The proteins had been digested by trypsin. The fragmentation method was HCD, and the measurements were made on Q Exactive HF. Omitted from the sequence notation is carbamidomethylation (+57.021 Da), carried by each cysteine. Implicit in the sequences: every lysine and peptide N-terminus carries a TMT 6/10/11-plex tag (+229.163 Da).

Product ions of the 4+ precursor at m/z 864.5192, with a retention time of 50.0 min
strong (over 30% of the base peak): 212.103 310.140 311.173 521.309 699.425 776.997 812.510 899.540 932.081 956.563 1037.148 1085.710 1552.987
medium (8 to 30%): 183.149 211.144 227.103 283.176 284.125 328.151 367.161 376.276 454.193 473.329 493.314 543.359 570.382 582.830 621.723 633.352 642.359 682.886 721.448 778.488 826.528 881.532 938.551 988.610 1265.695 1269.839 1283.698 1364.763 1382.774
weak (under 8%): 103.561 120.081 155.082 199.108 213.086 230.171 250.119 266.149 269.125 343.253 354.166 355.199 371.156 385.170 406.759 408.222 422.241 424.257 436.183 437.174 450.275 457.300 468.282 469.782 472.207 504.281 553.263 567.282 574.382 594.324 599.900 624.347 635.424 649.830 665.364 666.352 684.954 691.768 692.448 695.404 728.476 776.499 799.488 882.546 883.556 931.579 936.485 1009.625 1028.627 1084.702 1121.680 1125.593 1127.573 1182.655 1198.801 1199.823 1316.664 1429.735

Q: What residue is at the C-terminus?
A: That is lysine (K).

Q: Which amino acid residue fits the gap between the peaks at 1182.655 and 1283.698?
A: Delta = 101.043; match: threonine (T) (residue mass 101.048).

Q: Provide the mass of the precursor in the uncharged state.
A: Result 3454.048 Da; calc: (m/z − 1.00728) × 4.

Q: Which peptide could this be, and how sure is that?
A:
1. NLLEISGPETVPLPNVPSVALPSKPAK - confident, 98%

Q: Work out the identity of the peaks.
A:
155.08	internal GP
183.15	internal PL-CO
199.11	internal PE-CO
211.14	internal PL
212.10	internal PN
227.10	internal PE
230.17	tag ion
284.13	internal GPE
310.14	internal PET-H2O
311.17	internal PNV
328.15	internal PET
355.20	internal ISGP
371.16	internal SGPE
376.28	y1
385.17	internal GPET
408.22	internal PNVP
422.24	internal PLPN
424.26	internal LPNV
457.30	b2
468.28	internal PSVAL
521.31	internal PLPNV
543.36	y6++
570.38	b3
594.32	internal PNVPSV
599.90	y7++
621.72	y14+++
635.42	y8++
684.95	y9++
691.77	y16+++
699.43	b4
728.48	y10++
777.00	y11++
812.51	b5
826.53	y12++
881.53	b6-H2O
883.56	y13++
899.54	b6
932.08	y14++
938.55	b7-H2O
956.56	b7
1028.63	y16-NH3++
1037.15	y16++
1085.71	y6
1182.66	b9
1198.80	y7
1265.70	b10-H2O
1269.84	y8
1283.70	b10
1364.76	b11-H2O
1382.77	b11
1552.99	y11
Probably co-isolated: FPEEEAPSTVLSQNLFTPK, charge 3, m/z 864.81; its peaks: y2 473.33, y3 574.38, y4 721.45, b10 1316.66, b11 1429.74